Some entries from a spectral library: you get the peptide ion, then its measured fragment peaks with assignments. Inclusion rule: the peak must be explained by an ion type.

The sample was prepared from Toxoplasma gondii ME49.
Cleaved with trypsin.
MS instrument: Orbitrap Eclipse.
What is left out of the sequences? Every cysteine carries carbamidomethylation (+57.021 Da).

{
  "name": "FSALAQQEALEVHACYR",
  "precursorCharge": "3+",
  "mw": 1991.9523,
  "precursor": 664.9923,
  "ions": [[110.071, 95, "imm(H)"], [120.080, 991, "imm(F)"], [136.076, 221, "imm(Y)"], [157.133, 164, "internal AL-CO"], [175.118, 214, "y1"], [185.129, 271, "internal AL"], [200.104, 183, "internal AQ"], [207.112, 399, "a2"], [217.097, 755, "b2-H2O"], [235.107, 156, "b2"], [240.097, 132, "internal QE-H2O"], [258.109, 122, "internal QE"], [272.160, 225, "internal SAL"], [288.134, 887, "b3-H2O"], [306.145, 346, "b3"], [403.192, 107, "y6^2"], [498.214, 292, "y3"], [524.264, 213, "y8^2"], [559.777, 197, "y9^2"], [569.251, 659, "y4"], [624.297, 175, "y10^2"], [679.326, 278, "y11-H2O^2"], [679.814, 344, "y11-NH3^2"], [688.320, 213, "y11^2"], [706.313, 999, "y5"], [743.356, 387, "y12-H2O^2"], [743.848, 439, "y12-NH3^2"], [752.358, 328, "y12^2"], [787.876, 588, "y13^2"], [805.382, 716, "y6"], [844.416, 222, "y14^2"], [923.457, 135, "y16^2"], [934.422, 961, "y7"], [1047.503, 787, "y8"], [1118.546, 805, "y9"], [1247.583, 494, "y10"], [1375.642, 474, "y11"]]
}
Probability correct: 99%

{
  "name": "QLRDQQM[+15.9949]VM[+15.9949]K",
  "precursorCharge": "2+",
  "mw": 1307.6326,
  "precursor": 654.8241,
  "ions": [[129.102, 74, "y1-H2O"], [130.086, 27, "y1-NH3"], [147.112, 54, "y1"], [230.149, 73, "y2-CH4SO"], [276.137, 19, "y2-H2O"], [294.148, 86, "y2"], [376.198, 16, "b6-H2O^2"], [376.687, 21, "b6-NH3^2"], [385.200, 56, "b6^2"], [393.212, 18, "y3"], [449.716, 39, "b7-H2O^2"], [450.206, 47, "b7-NH3^2"], [458.720, 86, "b7^2"], [476.254, 28, "y4-CH4SO"], [508.252, 34, "b8^2"], [513.279, 41, "b4"], [622.824, 999, "p-CH4SO^2"], [641.336, 22, "b5"], [645.814, 99, "p-H2O^2"], [769.392, 47, "b6"], [899.393, 18, "b7-NH3"], [916.428, 57, "b7"], [951.500, 61, "b8-CH4SO"], [987.503, 87, "a8"], [1015.496, 88, "b8"], [1098.539, 25, "b9-CH4SO"], [1162.529, 27, "b9"]]
}
Probability correct: 99%

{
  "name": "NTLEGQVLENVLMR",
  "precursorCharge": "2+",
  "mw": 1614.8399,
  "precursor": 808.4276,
  "ions": [[101.071, 30, "imm(Q)"], [102.054, 21, "imm(E)"], [112.086, 20, "imm(R-NH3)"], [175.119, 129, "y1"], [185.164, 125, "internal VL-CO"], [187.145, 61, "internal TL-CO"], [188.102, 106, "a2"], [197.128, 72, "internal TL-H2O"], [198.087, 119, "b2-H2O"], [213.159, 122, "internal VL"], [215.139, 62, "internal TL"], [216.097, 299, "b2"], [228.135, 58, "internal QV"], [243.134, 95, "internal LE"], [244.095, 34, "internal EN"], [285.156, 60, "internal GQV"], [301.187, 114, "a3"], [306.160, 95, "y2"], [311.171, 146, "b3-H2O"], [315.130, 43, "internal EGQ"], [329.182, 139, "b3"], [419.245, 125, "y3"], [440.216, 58, "b4-H2O"], [458.225, 72, "b4"], [632.355, 151, "y5"], [643.306, 51, "b6"], [742.376, 44, "b7"], [744.365, 704, "y6-NH3"], [761.397, 279, "y6"], [857.457, 40, "y7-NH3"], [874.482, 692, "y7"], [973.550, 535, "y8"], [1084.588, 53, "y9-NH3"], [1101.612, 219, "y9"], [1141.596, 76, "y10-NH3"], [1158.630, 999, "y10"], [1269.653, 94, "y11-H2O"], [1287.674, 708, "y11"], [1400.759, 226, "y12"]]
}
Probability correct: 99%

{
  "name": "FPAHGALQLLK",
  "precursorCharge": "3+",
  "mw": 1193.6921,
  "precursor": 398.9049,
  "ions": [[86.096, 282, "imm(L/I)"], [101.071, 65, "imm(Q)"], [110.071, 233, "imm(H)"], [120.081, 999, "imm(F)"], [129.102, 295, "y1-H2O"], [130.086, 107, "y1-NH3"], [147.113, 140, "y1"], [187.144, 20, "y3^2"], [227.116, 21, "b4^2"], [242.150, 66, "internal GAL"], [242.187, 27, "y2-H2O"], [260.197, 72, "y2"], [266.124, 28, "internal AHG"], [306.156, 34, "internal PAH"], [355.235, 32, "internal LQL"], [363.176, 21, "internal PAHG"], [370.208, 26, "internal GALQ"], [373.282, 36, "y3"], [379.209, 27, "internal HGAL"], [434.217, 72, "internal PAHGA"], [440.275, 103, "y8^2"], [484.315, 33, "y4-NH3"], [501.342, 18, "y4"], [524.318, 25, "y10^2"], [547.301, 58, "internal PAHGAL"], [614.422, 32, "y5"], [685.468, 29, "y6"], [742.484, 101, "y7"], [879.539, 28, "y8"]]
}
Probability correct: 99%

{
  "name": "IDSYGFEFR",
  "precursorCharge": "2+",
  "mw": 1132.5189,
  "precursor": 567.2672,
  "ions": [[84.044, 18, "imm(E-H2O)"], [86.096, 359, "imm(L/I)"], [102.055, 24, "imm(E)"], [120.081, 98, "imm(F)"], [136.075, 199, "imm(Y)"], [158.092, 27, "y1-NH3"], [175.119, 122, "y1"], [201.123, 203, "a2"], [205.098, 22, "internal GF"], [223.108, 146, "internal SY-CO"], [229.118, 312, "b2"], [251.103, 26, "internal SY"], [277.120, 14, "internal FE"], [290.115, 16, "internal SYG-H2O"], [298.140, 70, "b3-H2O"], [305.161, 33, "y2-NH3"], [308.125, 16, "internal SYG"], [316.150, 101, "b3"], [322.188, 182, "y2"], [334.139, 17, "internal GFE"], [451.229, 75, "y3"], [501.719, 12, "y8-H2O^2"], [598.299, 103, "y4"], [655.320, 777, "y5"], [818.383, 290, "y6"], [887.408, 22, "y7-H2O"], [905.414, 999, "y7"], [1002.431, 128, "y8-H2O"], [1003.411, 17, "y8-NH3"], [1020.440, 764, "y8"]]
}
Probability correct: 99%

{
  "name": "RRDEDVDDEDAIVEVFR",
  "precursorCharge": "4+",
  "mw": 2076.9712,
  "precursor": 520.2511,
  "ions": [[112.086, 14, "imm(R-NH3)"], [120.080, 79, "imm(F)"], [175.118, 106, "y1"], [201.122, 44, "internal VE-CO"], [229.117, 42, "internal VE"], [305.161, 63, "y2-NH3"], [322.186, 50, "y2"], [325.188, 38, "y5^2"], [336.656, 71, "b5^2"], [421.256, 163, "y3"], [443.705, 173, "b7^2"], [492.211, 20, "b8-H2O^2"], [501.218, 307, "b8^2"], [532.288, 35, "y4-H2O"], [550.298, 397, "y4"], [565.739, 125, "b9^2"], [614.246, 30, "b10-H2O^2"], [623.252, 999, "b10^2"], [649.367, 519, "y5"], [658.771, 717, "b11^2"], [715.314, 158, "b12^2"], [762.450, 94, "y6"]]
}
Probability correct: 99%